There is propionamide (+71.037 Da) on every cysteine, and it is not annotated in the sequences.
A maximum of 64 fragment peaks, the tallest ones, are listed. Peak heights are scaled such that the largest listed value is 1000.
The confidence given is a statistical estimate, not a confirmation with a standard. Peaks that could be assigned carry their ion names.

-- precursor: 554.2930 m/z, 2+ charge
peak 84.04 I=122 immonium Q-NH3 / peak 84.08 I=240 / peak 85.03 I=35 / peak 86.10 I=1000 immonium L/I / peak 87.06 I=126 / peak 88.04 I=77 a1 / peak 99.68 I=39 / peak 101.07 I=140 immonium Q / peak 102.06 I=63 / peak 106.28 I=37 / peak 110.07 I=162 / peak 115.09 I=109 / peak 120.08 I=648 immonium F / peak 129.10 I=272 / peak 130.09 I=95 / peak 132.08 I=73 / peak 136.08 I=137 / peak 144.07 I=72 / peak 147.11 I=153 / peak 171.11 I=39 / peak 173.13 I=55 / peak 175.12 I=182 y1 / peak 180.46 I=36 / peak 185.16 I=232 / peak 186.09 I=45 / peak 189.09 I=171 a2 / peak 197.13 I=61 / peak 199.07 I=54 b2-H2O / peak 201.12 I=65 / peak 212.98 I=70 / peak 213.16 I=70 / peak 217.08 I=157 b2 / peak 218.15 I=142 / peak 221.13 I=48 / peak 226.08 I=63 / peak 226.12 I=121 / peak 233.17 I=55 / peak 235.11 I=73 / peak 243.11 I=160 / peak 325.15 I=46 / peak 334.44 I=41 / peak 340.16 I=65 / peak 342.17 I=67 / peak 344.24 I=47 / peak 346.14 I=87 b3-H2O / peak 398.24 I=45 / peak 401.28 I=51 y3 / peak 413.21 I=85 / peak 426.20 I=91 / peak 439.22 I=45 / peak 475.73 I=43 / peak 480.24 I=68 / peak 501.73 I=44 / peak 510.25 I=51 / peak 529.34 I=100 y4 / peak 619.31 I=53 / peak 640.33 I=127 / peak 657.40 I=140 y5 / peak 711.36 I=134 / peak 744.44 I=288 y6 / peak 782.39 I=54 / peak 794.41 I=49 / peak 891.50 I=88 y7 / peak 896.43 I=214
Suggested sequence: DTFSQQILR, probability 99%
PTMs: none; Molecular formula: C48H78N14O16; Calculated mass: 1106.5720 Da; Backbone bonds with an ion: 6 of 8; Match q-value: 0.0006; Measured neutral mass: 1106.571 Da

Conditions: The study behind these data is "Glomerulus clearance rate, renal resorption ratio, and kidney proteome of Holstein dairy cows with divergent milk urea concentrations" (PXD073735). Sample: Bos taurus. Conditions of this sample: strain: German Holstein; material: kidney cortex and medulla; medium: total mixed ration, 15% crude protein. Protease for the digest: trypsin. The measurements were made on Q Exactive HF.